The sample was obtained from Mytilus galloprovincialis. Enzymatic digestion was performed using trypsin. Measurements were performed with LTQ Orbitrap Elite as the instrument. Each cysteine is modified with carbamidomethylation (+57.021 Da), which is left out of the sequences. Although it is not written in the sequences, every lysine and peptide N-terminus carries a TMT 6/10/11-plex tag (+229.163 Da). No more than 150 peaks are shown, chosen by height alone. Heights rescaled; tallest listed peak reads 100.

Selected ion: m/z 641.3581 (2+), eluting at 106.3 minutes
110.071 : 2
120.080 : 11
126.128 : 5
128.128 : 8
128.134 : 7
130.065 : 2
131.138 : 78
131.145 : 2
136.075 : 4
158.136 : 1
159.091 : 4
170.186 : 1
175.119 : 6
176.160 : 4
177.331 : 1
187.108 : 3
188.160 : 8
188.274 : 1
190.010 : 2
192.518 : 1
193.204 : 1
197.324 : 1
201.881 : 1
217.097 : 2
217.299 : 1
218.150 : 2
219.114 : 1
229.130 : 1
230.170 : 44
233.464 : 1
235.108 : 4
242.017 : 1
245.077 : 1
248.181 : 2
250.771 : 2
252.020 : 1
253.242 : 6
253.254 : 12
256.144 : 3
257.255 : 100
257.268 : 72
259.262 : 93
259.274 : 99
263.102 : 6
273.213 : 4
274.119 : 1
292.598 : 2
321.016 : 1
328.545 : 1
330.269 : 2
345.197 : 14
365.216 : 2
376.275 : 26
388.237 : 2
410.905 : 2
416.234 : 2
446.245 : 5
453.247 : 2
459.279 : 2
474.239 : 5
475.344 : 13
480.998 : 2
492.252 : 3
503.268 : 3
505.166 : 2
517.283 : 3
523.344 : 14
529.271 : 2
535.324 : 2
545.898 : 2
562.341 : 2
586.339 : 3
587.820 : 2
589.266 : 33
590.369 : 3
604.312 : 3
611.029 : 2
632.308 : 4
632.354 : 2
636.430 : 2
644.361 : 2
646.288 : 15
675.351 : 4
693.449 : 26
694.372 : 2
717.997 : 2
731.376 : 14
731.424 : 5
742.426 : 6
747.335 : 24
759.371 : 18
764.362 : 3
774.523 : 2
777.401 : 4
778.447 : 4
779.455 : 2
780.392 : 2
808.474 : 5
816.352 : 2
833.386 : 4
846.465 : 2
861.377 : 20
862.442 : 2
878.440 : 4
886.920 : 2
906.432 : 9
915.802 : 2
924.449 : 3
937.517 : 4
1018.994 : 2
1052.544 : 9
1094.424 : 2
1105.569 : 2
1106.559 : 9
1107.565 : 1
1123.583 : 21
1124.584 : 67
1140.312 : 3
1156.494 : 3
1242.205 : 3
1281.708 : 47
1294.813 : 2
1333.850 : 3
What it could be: {"DEN[Deamidated]GLFK": "secure, 99%"}
Molecular formula: C52[13C]8H94N10[15N]2O18 | Share of listed intensity explained: 35% | From protein: Methyltransferase domain-containing protein (MGAL_10B004821, A0A8B6HQ55) | Protein positions: 34-40 | Order not shown by the fragments: none
Fragment ions:
m/z 376.275: y1
m/z 523.344: y2
m/z 636.430: y3
m/z 693.449: y4
m/z 808.474: y5
m/z 937.517: y6
m/z 345.197: b1
m/z 474.239: b2
m/z 589.266: b3
m/z 646.288: b4
m/z 759.371: b5
m/z 906.432: b6
m/z 446.245: a2
m/z 731.376: a5
m/z 878.440: a6
m/z 632.354: precursor-H2O^2
m/z 1281.708: precursor
m/z 120.080: F immonium
m/z 230.170: intact tag
m/z 126.128: tag reporter
m/z 128.128: tag reporter
m/z 128.134: tag reporter
m/z 131.138: tag reporter
m/z 131.145: tag reporter